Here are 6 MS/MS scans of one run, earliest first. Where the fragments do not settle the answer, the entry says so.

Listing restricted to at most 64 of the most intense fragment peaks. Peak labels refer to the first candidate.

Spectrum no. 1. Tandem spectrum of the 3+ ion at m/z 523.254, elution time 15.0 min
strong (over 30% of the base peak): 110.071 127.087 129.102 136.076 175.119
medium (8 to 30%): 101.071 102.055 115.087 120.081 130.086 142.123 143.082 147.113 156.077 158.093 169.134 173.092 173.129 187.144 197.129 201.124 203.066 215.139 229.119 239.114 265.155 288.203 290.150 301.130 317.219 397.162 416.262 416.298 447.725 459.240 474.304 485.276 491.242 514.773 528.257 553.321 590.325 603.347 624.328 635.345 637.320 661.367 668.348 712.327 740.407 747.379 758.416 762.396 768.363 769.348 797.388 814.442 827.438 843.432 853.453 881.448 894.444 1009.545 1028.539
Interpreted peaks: 110.071: imm(H), 175.119: y_1, 553.321: y_4, 894.444: y_7, 447.725: y_7^2, 115.087: a_2, 101.071: imm(Q), 143.082: b_2, 668.348: y_5, 288.203: y_2, 797.388: y_6, 491.242: y_8^2, 102.055: imm(E), 416.262: y_3, 158.093: y_1-NH3
Candidate sequences: {"AAQLSDSPEDHQLR as its M+1 isotope": "almost certain, 98%"}
Formula: C64H103N21O25; Bonds covered: 9 of 13; Taxon: Scylla paramamosain

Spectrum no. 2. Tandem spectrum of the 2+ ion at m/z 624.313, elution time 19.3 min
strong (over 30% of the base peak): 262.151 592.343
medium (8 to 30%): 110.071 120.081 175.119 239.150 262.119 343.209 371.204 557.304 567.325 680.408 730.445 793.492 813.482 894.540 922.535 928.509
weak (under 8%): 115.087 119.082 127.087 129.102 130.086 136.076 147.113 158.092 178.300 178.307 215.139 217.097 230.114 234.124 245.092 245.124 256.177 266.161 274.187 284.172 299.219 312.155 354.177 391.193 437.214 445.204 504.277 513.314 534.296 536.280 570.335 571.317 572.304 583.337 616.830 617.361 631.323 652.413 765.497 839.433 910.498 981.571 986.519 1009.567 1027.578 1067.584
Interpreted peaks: 120.081: imm(F), 567.325: y_5, 110.071: imm(H), 262.119: b_2, 284.172: y_2, 129.102: y_1-H2O, 839.433: y_8, 245.092: b_2-NH3, 266.161: y_2-H2O, 234.124: a_2, 147.113: y_1, 130.086: y_1-NH3
Candidate sequences: {"FNFGNTPSVHK": "highly likely, 85%"}
Formula: C57H82N16O16; Bonds covered: 5 of 10

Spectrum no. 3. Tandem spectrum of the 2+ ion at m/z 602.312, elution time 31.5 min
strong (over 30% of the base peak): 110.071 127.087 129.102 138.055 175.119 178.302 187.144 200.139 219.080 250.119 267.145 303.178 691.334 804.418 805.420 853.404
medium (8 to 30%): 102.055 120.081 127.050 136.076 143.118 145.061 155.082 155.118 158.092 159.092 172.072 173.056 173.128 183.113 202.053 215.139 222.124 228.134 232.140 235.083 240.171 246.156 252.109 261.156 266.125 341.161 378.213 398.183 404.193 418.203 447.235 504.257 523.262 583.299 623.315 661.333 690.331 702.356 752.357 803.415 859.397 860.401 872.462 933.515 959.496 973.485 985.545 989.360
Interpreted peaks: 219.080: b_2, 129.102: y_1-H2O, 702.356: y_7, 261.156: y_3, 159.092: imm(W), 447.235: y_4, 872.462: y_9, 504.257: y_5, 155.082: b_2-CH4SO, 985.545: y_10
Candidate sequences: {"AM(ox)IGITPGWGGK": "highly likely, 90%"}
Formula: C54H86N14O15S; Bonds covered: 6 of 11

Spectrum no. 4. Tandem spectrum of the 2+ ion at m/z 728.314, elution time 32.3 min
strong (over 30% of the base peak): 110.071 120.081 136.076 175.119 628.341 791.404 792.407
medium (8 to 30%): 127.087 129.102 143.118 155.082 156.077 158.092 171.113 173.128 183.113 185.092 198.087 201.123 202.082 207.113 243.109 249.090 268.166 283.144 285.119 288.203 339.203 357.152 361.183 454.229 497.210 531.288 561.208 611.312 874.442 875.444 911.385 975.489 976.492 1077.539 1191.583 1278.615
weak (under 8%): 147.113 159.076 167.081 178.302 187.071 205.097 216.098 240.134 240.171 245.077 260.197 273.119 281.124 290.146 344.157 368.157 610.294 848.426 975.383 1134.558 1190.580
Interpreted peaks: 136.076: imm(Y), 110.071: imm(H), 120.081: imm(F), 156.077: y_1, 171.113: b_2, 143.118: a_2, 497.210: y_5-CH4SO, 561.208: y_5, 911.385: y_9-CH4SO, 243.109: y_2, 357.152: y_3, 610.294: y_6-CH4SO, 975.383: y_9
Candidate sequences: {"VAYFGEDIGM(ox)NSH": "more likely than not, 80%"}

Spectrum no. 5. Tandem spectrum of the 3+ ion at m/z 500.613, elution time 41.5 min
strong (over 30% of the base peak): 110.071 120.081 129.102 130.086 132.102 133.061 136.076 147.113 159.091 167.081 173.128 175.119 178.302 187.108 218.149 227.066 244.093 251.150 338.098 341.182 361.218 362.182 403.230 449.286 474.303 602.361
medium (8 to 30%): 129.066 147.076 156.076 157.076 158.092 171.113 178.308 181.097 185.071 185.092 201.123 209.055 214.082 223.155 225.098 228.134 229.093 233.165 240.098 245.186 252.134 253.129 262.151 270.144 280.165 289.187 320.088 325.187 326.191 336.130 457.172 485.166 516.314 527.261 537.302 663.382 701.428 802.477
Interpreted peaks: 175.119: y_1, 602.361: y_5, 474.303: y_4, 227.066: b_2-NH3, 361.218: y_3, 244.093: b_2, 802.477: y_7, 262.151: y_2, 701.428: y_6, 158.092: y_1-NH3
Candidate sequences: {"DQPTAAITVQIVSR as its M+1 isotope": "almost certain, 99%"}
Formula: C64H111N19O22; Bonds covered: 8 of 13; Taxon: Scylla paramamosain

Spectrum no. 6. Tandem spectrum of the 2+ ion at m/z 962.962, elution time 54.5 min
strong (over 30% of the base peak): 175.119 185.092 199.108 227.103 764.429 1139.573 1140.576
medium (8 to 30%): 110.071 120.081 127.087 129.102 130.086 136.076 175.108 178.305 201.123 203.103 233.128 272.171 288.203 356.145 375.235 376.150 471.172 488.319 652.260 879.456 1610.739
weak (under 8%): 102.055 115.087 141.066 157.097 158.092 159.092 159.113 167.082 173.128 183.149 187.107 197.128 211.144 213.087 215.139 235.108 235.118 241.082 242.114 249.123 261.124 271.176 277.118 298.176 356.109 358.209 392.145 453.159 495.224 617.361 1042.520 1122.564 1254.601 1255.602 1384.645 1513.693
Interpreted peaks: 1139.573: y_9, 764.429: y_6, 175.119: y_1, 185.092: b_2-H2O, 376.150: internal DPY, 471.172: internal PEED, 136.076: imm(Y), 120.081: imm(F), 488.319: y_4, 356.145: internal PEE, 375.235: y_3, 203.103: b_2, 652.260: internal PYDFE, 879.456: y_7, 288.203: y_2, 175.108: a_2, 158.092: y_1-NH3, 617.361: y_5, 1042.520: y_8, 392.145: internal DFE, 358.209: y_3-NH3, 298.176: b_3-H2O, 271.176: y_2-NH3, 102.055: imm(E), 1254.601: y_10
Candidate sequences: {"TTLPEEDPYDFEISIR": "almost certain, 99%"}
Formula: C86H129N19O31; Bonds covered: 11 of 15; Taxon: Scylla paramamosain

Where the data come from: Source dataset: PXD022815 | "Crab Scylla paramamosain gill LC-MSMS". The sample was sourced from Scylla paramamosain. Gill proteins extracted with 8 M urea and sonication, cleaned up, separated by SDS-PAGE in five fractions, in-gel trypsin digestion, fractions pooled; C18 nanoLC with 194 min gradient on Orbitrap Fusion Lumos, DDA HCD; MaxQuant LFQ. The proteins had been digested by trypsin. Spectra were recorded on Orbitrap Fusion Lumos using HCD fragmentation.